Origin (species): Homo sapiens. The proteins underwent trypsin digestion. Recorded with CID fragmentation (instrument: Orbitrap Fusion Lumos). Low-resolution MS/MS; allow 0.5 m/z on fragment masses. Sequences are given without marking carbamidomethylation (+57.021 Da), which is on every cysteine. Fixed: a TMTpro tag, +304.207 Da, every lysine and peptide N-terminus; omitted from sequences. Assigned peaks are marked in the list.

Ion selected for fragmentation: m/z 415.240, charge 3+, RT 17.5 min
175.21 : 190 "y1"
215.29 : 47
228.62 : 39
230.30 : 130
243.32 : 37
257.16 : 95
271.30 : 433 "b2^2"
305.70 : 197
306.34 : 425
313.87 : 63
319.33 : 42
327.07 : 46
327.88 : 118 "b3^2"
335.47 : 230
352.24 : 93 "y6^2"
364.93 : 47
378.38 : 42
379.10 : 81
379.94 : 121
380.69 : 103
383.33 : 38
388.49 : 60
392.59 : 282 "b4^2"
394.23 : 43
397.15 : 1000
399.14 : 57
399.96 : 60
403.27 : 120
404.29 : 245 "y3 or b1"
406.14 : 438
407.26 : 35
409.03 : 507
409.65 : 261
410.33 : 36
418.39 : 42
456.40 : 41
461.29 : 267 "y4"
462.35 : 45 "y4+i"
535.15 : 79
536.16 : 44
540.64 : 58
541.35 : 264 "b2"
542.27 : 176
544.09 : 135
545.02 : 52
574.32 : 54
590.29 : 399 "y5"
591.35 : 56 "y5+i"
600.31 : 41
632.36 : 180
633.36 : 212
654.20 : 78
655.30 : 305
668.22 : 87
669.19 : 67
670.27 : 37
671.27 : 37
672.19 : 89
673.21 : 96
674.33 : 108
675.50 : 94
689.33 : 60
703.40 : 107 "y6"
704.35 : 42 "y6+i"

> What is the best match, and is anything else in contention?
1. VHLEGTQR - fairly high

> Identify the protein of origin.
Interferon regulatory factor 7 (IRF7, Q92985), residues 460 to 467.

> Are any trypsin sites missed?
The peptide contains none.